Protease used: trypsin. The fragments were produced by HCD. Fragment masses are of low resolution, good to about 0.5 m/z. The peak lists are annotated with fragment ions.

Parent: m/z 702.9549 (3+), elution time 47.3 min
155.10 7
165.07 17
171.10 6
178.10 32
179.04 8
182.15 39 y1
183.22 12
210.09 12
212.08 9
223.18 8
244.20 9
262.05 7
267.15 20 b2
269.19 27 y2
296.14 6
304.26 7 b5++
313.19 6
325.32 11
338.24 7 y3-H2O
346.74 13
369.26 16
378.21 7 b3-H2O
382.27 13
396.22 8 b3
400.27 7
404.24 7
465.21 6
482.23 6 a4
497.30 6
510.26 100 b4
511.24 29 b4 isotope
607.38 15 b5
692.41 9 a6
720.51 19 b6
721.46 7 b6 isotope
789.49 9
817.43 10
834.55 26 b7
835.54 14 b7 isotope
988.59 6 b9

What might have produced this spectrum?
HEENPINPGVDQC[+57.0215]C[+57.0215]TSSY, probability 99%

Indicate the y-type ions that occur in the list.
y1 and y2.